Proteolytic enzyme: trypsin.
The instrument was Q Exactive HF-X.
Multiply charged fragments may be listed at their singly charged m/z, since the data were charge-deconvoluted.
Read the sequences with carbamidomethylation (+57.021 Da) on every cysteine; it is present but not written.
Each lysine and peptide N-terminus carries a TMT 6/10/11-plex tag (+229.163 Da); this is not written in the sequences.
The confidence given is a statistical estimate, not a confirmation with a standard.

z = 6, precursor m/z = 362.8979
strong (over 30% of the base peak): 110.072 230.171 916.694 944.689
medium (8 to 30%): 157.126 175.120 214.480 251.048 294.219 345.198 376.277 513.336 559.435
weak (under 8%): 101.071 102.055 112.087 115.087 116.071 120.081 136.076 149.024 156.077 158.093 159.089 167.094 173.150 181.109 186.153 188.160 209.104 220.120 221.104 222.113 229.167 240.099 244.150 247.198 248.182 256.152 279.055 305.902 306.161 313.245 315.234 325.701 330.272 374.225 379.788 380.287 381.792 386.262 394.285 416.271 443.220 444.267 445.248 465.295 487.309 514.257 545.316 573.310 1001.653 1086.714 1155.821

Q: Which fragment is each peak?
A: 101.071 = immonium Q | 110.072 = immonium H | 230.171 = intact tag | 294.219 = b1++ | 325.701 = y3++ | 376.277 = y1 | 445.248 = y5-NH3++ | 513.336 = y2 | 559.435 = a1 | 916.694 = a2 | 944.689 = b2

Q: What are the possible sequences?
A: KKPPQQQHHK
ID confidence: 0.95

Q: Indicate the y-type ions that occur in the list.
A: y1, y2 and y3.